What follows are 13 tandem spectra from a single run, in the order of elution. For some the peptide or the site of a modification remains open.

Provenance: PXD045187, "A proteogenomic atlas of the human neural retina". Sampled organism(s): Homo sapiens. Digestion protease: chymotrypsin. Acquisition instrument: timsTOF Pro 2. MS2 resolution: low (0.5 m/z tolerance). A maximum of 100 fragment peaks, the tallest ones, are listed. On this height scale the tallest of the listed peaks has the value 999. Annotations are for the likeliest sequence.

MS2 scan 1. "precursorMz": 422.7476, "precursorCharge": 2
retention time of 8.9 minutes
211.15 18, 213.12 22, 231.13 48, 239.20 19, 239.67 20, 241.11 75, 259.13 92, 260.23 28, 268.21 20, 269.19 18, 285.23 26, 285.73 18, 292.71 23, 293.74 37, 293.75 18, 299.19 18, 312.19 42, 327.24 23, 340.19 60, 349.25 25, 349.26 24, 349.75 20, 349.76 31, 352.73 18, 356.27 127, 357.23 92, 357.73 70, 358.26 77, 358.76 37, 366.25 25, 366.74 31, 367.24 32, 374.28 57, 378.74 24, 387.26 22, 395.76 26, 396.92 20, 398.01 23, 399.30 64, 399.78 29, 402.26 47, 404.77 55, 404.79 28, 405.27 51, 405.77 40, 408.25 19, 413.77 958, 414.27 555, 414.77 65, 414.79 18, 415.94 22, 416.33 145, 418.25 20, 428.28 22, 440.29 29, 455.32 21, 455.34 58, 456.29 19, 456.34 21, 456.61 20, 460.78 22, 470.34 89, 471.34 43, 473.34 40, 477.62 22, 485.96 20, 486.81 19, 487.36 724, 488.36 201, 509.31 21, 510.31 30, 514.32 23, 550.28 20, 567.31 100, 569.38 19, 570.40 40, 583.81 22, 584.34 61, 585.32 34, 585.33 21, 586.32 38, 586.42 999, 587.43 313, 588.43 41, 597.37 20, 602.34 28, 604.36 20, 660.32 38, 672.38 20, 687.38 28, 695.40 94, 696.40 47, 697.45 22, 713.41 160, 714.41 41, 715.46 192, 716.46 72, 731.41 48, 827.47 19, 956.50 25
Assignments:
260.23	y2 +KL
416.33	y3 +R
487.36	y4 +A
586.42	y5 +V
715.46	y6 +E
259.13	b2 +EE
713.41	b6
399.30	y3-NH3
470.34	y4-NH3
241.11	b2-H2O
340.19	b3-H2O
567.31	b5-H2O
695.40	b6-H2O
231.13	a2
413.77	precursor-H2O 2+
488.36	y4 13C
587.43	y5 13C
714.41	b6 13C
716.46	y6 13C
Rank 1: EEVARKL
Posterior probability: 0.99
Mods: none
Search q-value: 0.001
Residues the ladder does not order: none

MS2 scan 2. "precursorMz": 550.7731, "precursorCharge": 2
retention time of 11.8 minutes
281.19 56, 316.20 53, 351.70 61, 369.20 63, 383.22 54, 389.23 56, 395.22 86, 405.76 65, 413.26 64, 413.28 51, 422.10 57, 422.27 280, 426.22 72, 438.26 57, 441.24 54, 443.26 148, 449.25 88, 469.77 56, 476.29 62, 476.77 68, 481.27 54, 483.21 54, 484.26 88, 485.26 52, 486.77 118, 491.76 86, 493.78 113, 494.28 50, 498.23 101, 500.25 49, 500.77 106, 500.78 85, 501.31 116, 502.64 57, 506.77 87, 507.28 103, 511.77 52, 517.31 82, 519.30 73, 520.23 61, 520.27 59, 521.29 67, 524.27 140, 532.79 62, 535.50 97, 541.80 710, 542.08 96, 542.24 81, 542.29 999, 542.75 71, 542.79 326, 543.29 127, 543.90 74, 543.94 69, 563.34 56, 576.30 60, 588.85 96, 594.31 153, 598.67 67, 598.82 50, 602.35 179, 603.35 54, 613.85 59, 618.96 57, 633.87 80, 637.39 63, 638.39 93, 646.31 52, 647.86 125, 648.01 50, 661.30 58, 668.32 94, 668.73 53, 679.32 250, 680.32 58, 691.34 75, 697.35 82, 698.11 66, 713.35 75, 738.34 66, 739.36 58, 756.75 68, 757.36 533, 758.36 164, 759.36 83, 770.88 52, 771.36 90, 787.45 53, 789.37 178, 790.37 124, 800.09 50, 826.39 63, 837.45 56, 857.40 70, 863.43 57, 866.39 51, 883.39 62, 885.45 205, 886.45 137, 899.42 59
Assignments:
422.27	y4
594.31	y6 +GD
757.36	y7 +Y
885.45	y8 +K
443.26	y8 2+
493.78	y9 2+ +T
507.28	b4
679.32	b6 +GD
826.39	b7 +F
883.39	b8 +G
519.30	y5-H2O
576.30	y6-H2O
661.30	b6-H2O
866.39	b8-NH3
316.20	a3
541.80	precursor-H2O 2+
680.32	b6 13C
758.36	y7 13C
886.45	y8 13C
Rank 1: NTKYGDFGKA
Posterior probability: 0.99
Mods: none
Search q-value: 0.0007
Organism: Homo sapiens
Specificity: one end was not made by the enzyme
Residues the ladder does not order: G5-D6, K9-A10

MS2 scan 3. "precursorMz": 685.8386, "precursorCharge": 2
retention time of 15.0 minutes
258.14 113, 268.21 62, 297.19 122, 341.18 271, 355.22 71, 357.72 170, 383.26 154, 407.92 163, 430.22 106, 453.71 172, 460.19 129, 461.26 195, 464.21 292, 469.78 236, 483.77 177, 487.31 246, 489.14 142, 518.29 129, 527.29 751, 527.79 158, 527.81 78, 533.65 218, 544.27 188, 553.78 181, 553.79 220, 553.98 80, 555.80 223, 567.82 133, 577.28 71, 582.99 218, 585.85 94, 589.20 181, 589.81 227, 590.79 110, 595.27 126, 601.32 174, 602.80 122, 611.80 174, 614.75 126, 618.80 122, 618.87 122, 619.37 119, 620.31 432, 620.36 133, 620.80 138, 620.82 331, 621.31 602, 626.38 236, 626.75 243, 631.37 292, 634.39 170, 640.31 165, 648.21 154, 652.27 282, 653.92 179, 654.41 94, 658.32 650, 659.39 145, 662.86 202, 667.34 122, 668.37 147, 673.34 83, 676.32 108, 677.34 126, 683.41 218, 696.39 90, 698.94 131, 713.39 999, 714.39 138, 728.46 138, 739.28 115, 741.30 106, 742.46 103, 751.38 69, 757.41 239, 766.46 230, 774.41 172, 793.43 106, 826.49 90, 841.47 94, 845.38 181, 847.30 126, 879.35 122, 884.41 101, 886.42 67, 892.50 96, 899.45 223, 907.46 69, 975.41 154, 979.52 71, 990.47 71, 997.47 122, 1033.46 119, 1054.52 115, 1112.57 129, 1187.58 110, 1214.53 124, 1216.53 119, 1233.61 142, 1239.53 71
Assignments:
544.27	y5
658.32	y6 +N
713.39	b6
997.47	b9 +NGI
1239.53	b11 +LE
979.52	b9-H2O
487.31	y4 or b4
884.41	b8 or y8
659.39	y6 13C
714.39	b6 13C
Rank 1: EDLEPENGILEL
Posterior probability: 0.90
Mods: none
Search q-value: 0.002
Organism: Homo sapiens
Specificity: one end was not made by the enzyme
Residues the ladder does not order: E1-E6, G8-I9, L10-E11

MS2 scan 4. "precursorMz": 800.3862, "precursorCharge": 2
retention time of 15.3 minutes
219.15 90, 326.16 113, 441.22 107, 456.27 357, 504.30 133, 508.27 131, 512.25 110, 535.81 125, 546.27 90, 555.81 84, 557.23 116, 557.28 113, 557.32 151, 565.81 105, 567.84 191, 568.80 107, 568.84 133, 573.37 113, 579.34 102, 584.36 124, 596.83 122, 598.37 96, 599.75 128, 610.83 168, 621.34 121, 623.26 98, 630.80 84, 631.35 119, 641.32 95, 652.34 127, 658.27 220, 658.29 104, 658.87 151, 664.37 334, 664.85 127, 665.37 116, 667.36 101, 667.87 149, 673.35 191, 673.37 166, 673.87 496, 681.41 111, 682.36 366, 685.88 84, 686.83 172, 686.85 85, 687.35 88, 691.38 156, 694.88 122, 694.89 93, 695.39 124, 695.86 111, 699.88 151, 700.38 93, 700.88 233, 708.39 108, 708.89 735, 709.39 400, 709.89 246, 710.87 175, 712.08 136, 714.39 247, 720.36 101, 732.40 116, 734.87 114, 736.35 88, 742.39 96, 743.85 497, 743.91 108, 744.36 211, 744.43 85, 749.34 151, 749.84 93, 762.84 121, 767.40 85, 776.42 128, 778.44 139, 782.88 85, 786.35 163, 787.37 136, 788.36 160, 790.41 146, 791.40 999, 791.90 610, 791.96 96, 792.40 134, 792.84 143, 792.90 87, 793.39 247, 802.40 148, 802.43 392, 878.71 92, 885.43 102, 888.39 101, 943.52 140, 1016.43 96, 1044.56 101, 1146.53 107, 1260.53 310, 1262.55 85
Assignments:
557.32	y5
658.27	y6 +T
786.35	y7 +K
1016.43	y9 +ET
743.85	y13 2+
456.27	b4
584.36	b5 +K
695.39	b6-H2O
791.40	precursor-H2O 2+
Rank 1: INLDKETKTGTC(+57.02)GY
Posterior probability: 0.98
Mods: carbamidomethylation on C12
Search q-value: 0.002
Organism: Homo sapiens
Residues the ladder does not order: N2-D4, E6-T7, G10-Y14

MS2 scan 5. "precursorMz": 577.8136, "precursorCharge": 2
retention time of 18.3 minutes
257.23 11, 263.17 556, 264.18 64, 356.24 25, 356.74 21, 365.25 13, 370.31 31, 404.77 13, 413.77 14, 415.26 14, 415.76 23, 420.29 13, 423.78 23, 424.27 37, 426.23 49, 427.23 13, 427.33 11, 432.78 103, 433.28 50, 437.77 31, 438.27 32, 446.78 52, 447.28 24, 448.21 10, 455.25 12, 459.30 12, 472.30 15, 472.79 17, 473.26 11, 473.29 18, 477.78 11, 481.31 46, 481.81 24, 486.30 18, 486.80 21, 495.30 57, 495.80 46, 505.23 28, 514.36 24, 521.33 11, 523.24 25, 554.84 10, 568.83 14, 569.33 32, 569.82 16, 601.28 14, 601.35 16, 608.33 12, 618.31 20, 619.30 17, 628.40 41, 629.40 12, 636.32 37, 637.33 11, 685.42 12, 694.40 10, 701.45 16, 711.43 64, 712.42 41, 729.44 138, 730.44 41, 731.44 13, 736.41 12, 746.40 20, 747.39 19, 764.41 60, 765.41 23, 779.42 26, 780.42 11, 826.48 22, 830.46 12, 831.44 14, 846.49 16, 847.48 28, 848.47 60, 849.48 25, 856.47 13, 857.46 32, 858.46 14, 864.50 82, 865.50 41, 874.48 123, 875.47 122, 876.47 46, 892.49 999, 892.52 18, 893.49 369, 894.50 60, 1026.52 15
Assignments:
263.17	y2 +PF
426.23	y3 +Y
370.31	b3 +KKL
514.36	b5 +GS
628.40	b6 +N
729.44	b7 +T
892.49	b8 +Y
711.43	b7-H2O
874.48	b8-H2O
864.50	a8
629.40	b6 13C
730.44	b7 13C
Rank 1: KKLGSNTYPF
Posterior probability: 0.99
Mods: none
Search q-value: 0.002
Organism: Homo sapiens
Residues the ladder does not order: K1-L3, G4-S5, P9-F10

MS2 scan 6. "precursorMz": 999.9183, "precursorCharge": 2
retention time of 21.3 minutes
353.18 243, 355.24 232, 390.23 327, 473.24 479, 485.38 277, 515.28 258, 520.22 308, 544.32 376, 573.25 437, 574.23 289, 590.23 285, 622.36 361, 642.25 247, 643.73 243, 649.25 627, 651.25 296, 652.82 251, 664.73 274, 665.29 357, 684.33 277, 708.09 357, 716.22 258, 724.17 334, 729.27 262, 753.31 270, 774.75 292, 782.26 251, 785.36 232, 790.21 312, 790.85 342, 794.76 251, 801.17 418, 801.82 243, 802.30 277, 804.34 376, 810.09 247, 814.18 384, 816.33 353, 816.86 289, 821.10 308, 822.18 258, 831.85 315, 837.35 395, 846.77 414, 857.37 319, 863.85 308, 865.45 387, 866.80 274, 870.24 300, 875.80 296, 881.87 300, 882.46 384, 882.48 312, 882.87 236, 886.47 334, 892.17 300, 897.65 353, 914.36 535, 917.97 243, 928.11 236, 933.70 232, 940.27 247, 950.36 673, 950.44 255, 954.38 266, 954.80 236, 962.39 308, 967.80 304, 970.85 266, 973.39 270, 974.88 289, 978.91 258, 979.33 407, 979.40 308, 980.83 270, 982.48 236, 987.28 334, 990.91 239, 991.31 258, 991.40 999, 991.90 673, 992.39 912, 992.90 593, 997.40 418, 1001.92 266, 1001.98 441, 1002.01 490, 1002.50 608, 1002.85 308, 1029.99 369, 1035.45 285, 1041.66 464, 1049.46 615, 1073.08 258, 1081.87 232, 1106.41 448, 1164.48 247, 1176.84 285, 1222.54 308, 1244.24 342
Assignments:
520.22	y5
649.25	y6 +E
1049.46	y10
1106.41	y11 +G
665.29	b5
1164.48	b10
355.24	b3-H2O
950.36	y9 or b8
990.91	precursor-H2O 2+
Rank 1: EKDYEEVGVDSVEGEGEE
Posterior probability: 0.65

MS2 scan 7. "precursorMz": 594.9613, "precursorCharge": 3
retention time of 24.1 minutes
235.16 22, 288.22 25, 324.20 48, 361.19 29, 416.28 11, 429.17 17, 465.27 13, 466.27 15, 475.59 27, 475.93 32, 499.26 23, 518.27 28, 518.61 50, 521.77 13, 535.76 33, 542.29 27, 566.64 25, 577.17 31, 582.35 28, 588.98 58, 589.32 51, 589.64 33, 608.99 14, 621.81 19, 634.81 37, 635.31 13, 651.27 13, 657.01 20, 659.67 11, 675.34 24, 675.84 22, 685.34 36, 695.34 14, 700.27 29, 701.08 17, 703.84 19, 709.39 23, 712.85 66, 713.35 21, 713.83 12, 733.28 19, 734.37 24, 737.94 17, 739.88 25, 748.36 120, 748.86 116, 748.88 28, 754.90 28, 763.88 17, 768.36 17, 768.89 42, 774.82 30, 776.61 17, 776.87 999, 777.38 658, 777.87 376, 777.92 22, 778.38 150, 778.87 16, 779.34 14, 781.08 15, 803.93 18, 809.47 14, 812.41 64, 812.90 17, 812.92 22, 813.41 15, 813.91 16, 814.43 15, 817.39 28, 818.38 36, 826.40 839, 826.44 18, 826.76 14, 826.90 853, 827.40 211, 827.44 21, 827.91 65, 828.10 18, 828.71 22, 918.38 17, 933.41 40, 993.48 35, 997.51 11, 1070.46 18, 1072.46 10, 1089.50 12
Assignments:
288.22	y3 +GVL
713.35	y8
818.38	b7
933.41	b8 +D
535.76	b9 2+ +H
634.81	b11 2+ +PT
712.85	b13 2+ +VG
748.36	b14 2+ +A
776.87	b15 2+ +G
826.40	b16 2+ +V
235.16	a2
Rank 1: DFSRQSPDHPTVGAGVL
Posterior probability: 0.99
Mods: none
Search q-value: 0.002
Organism: Homo sapiens
Specificity: one end was not made by the enzyme
Residues the ladder does not order: D1-P7, P10-T11, V12-G13

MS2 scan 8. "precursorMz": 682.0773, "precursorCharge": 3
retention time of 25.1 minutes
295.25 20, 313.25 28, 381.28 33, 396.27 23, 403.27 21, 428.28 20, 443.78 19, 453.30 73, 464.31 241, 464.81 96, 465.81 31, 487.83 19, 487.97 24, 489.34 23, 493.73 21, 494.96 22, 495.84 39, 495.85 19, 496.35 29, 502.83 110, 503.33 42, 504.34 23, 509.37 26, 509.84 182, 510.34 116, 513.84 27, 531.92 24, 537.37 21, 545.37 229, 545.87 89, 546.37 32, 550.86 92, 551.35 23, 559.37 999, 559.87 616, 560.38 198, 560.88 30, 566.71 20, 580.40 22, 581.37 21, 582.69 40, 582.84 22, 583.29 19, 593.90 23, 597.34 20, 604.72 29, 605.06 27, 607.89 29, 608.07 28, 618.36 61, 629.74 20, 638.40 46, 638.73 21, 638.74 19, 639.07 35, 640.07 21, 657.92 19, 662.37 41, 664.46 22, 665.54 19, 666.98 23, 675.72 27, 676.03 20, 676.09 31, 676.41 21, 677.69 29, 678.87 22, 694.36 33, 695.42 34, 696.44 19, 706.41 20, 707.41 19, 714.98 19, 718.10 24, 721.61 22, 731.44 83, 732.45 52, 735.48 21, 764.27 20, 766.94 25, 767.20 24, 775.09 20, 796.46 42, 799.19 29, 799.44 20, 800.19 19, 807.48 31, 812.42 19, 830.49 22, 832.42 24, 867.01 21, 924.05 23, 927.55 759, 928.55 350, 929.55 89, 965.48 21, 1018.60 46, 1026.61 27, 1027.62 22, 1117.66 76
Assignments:
618.36	y6
731.44	y7 +I
830.49	y8 +V
927.55	y9 +P
464.31	y9 2+
1026.61	y10 +V
513.84	y10 2+
313.25	b3 +KAI
1018.60	b9
509.84	b9 2+
1117.66	b10 +V
559.37	b10 2+
607.89	b11 2+ +P
295.25	b3-H2O
928.55	y9 13C
1027.62	y10 13C
Rank 1: KAIHNKVNIVPVIAKADTL
Posterior probability: 0.99
Mods: none
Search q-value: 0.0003
Organism: Homo sapiens
Specificity: one end was not made by the enzyme
Residues the ladder does not order: K1-I3, H4-I9, A14-L19

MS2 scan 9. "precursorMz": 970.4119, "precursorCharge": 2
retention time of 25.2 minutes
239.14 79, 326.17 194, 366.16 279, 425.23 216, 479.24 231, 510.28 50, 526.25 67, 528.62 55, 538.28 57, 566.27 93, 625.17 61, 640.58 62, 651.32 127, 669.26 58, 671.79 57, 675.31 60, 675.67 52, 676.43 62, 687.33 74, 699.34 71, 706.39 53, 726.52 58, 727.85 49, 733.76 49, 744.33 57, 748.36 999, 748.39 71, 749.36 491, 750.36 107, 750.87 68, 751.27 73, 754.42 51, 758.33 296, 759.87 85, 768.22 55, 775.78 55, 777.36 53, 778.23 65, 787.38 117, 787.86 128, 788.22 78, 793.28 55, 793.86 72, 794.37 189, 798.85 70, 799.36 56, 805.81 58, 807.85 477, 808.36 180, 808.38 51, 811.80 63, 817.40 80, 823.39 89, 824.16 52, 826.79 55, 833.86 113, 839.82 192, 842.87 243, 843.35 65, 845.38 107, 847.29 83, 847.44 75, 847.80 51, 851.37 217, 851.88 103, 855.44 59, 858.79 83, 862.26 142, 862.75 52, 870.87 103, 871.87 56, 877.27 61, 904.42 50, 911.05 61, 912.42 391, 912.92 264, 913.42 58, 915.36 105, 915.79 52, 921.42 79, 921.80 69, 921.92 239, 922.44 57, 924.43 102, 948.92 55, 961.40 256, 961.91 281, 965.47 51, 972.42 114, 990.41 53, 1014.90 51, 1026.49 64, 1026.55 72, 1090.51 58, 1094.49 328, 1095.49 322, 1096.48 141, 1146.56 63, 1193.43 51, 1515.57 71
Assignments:
239.14	y2 +GY
326.17	y3 +S
425.23	y4 +V
651.32	y6 +PE
748.36	y7 +P
915.36	y8 +S(+79.97)
787.86	y14 2+
845.38	y15 2+ +D
366.16	b3 +SYD
479.24	b4 +I
566.27	b5 +S
823.39	b7 +EK
924.43	b8 +T
1515.57	b13
758.33	b13 2+
807.85	b14 2+ +V
851.37	b15 2+ +S
817.40	y8-H3PO4
1094.49	b10-H3PO4
538.28	a5
921.92	precursor-H3PO4 2+
961.40	precursor-H2O 2+
Rank 1: SYDISEKTTS(+79.97)PPEVSGY
Posterior probability: 0.85
Close rivals: SYDISEKTT(+79.97)SPPEVSGY (prob. 0.10)
Mods: phosphorylation on S10
Organism: Homo sapiens
Residues the ladder does not order: S1-Y2, E6-K7, P12-E13, G16-Y17

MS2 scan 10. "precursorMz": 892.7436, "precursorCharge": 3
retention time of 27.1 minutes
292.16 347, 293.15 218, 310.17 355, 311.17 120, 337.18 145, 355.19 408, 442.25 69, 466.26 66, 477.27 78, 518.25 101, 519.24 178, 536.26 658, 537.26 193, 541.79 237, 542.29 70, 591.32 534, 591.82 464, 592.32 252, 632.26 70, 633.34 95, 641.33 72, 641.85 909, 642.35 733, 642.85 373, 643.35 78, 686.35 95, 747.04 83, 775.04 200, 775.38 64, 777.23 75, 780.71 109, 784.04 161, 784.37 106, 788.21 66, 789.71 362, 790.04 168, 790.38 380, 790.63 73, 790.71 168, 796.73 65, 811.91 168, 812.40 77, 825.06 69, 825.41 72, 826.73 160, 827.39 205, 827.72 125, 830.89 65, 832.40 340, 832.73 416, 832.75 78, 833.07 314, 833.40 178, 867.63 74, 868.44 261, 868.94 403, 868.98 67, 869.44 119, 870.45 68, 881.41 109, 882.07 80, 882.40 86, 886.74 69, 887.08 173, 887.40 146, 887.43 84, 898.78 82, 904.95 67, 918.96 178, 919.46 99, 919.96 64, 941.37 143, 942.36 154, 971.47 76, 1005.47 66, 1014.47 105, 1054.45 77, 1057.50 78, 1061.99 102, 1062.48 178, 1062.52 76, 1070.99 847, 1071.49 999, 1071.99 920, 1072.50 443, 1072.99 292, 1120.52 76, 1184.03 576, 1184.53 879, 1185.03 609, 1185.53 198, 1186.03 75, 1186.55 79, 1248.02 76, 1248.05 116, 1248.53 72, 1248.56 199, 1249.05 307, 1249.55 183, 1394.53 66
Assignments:
310.17	y2 +QY
536.26	y4 +PE
941.37	y8
1054.45	y9 +I
1394.53	y12 +PDQ
477.27	b9 2+
591.32	b11 2+ +EV
641.85	b12 2+ +T
811.91	b15 2+ +PDQ
918.96	b17 2+ +IT
1014.47	b19 2+ +CS
1071.49	b20 2+ +N
747.04	b21 3+ +P
1184.53	b22 2+ +E
789.71	b22 3+
1248.56	b23 2+ +Q
832.73	b23 3+
292.16	y2-H2O
518.25	y4-H2O
519.24	y4-NH3
632.26	y5-H2O
1061.99	b20-H2O 2+
541.79	b10 2+ or b15 3+
868.44	b16 2+ or a8
887.08	precursor-H2O 3+
537.26	y4 13C
Rank 1: HKPLGFESGEVTPDQITCSNPEQY
Posterior probability: 0.90
Mods: none
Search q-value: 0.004
Organism: Homo sapiens
Residues the ladder does not order: H1-G9, E10-V11, P13-Q15, C18-S19

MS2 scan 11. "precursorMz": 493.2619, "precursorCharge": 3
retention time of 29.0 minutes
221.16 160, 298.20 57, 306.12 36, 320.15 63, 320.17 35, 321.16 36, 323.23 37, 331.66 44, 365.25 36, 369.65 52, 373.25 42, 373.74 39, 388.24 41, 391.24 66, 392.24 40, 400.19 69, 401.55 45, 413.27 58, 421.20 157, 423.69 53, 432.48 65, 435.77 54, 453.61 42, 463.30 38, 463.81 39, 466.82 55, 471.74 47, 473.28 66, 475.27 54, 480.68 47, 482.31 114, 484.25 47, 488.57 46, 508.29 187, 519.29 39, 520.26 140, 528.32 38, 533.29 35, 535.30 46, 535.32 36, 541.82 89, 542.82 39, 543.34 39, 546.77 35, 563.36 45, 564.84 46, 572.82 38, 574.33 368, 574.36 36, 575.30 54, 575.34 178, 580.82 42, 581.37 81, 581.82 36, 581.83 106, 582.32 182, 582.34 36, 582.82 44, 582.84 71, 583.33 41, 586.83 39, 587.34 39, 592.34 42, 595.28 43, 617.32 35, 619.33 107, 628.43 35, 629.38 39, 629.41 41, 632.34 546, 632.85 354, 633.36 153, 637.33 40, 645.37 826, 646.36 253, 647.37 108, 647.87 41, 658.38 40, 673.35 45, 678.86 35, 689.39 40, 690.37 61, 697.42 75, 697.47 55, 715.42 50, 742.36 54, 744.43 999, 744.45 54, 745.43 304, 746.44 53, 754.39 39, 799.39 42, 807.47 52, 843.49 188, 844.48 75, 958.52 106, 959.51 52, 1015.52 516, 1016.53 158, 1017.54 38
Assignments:
475.27	y3 +RHY
574.33	y4 +V
645.37	y5 +A
744.43	y6 +V
843.49	y7 +V
958.52	y8 +D
1015.52	y9 +G
508.29	y9 2+
581.83	y10 2+ +F
632.34	y11 2+ +T
463.30	b4
520.26	b5 +G
298.20	b3-H2O
646.36	y5 13C
844.48	y7 13C
959.51	y8 13C
1016.53	y9 13C
Rank 1: TLTFGDVVAVRHY
Posterior probability: 0.99
Mods: none
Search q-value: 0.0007
Organism: Homo sapiens
Specificity: one end was not made by the enzyme
Residues the ladder does not order: T1-L2, R11-Y13

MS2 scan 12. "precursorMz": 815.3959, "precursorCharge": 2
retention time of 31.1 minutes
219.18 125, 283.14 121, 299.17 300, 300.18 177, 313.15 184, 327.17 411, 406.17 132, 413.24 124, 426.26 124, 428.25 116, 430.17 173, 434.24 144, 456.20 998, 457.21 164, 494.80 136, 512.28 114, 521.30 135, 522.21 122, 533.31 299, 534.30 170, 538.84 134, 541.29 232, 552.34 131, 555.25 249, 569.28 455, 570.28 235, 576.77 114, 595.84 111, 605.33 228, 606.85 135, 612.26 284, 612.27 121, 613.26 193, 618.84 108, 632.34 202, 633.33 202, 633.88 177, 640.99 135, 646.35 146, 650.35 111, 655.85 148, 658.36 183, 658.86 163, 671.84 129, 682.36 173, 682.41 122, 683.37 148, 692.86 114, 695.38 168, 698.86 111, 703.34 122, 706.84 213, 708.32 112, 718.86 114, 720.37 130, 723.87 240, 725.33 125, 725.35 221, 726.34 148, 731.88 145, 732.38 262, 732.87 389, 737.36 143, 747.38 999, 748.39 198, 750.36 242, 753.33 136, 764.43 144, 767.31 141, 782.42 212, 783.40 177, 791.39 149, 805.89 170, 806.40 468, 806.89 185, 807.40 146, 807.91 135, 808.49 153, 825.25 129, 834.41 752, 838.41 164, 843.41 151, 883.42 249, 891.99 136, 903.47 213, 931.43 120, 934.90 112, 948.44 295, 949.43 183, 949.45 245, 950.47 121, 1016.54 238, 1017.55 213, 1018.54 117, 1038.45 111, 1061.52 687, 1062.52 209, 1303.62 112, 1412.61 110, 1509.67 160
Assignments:
219.18	y2 +SL
521.30	y5 +KAC
650.35	y6 +E
747.38	y7 +P
834.41	y8 +S
948.44	y9 +N
1061.52	y10 +L
1303.62	y12 +EI
327.17	b2 +YY
456.20	b3 +E
569.28	b4 +I
682.36	b5 +L
883.42	b7 +NS
632.34	y6-H2O
633.33	y6-NH3
931.43	y9-NH3
299.17	a2
428.25	a3
541.29	a4
806.40	precursor-H2O 2+
457.21	b3 13C
748.39	y7 13C
949.43	y9 13C
1062.52	y10 13C
Rank 1: YYEILNSPEKACSL
Posterior probability: 0.99
Mods: none
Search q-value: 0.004
Residues the ladder does not order: K10-C12, S13-L14

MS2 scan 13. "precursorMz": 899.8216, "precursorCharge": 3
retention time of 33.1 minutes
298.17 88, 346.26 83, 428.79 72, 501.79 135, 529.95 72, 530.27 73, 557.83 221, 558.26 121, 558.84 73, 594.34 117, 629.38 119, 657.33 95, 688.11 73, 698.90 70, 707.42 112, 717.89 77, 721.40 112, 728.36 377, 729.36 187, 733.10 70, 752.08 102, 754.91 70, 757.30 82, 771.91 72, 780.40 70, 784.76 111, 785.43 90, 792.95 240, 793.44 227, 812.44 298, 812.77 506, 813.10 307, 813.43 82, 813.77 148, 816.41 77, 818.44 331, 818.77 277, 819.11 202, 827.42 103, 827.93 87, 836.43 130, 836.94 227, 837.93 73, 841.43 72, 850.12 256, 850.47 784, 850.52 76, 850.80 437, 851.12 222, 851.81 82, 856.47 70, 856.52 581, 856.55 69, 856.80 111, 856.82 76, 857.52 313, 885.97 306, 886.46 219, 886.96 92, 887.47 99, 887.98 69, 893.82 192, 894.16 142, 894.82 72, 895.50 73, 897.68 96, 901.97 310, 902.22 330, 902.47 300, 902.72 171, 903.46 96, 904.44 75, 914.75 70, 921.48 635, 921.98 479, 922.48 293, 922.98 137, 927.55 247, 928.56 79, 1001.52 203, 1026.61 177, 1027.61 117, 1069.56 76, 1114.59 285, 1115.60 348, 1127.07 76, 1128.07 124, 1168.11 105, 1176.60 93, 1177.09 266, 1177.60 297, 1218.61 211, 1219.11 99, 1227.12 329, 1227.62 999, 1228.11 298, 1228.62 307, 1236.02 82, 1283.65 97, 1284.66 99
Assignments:
346.26	y3 +TLL
856.52	y8
428.79	y8 2+
927.55	y9 +A
1026.61	y10 +V
902.47	b9
1001.52	b10 +V
1114.59	b11 +L
557.83	b11 2+
657.33	b13 2+ +PT
721.40	b14 2+ +E
771.91	b15 2+ +T
836.43	b16 2+ +E
885.97	b17 2+ +V
921.48	b18 2+ +A
1127.07	b22 2+
1177.09	b23 2+ +V
1227.62	b24 2+ +T
818.44	b24 3+
1283.65	b25 2+ +L
298.17	b3-H2O
893.82	precursor-H2O 3+
928.56	y9 13C
1027.61	y10 13C
Rank 1: TDVSSAKNVVLPTETEVAPAKDVTLL
Posterior probability: 0.99
Mods: none
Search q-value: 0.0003
Organism: Homo sapiens
Specificity: one end was not made by the enzyme
Residues the ladder does not order: T1-V9, P12-T13, P19-D22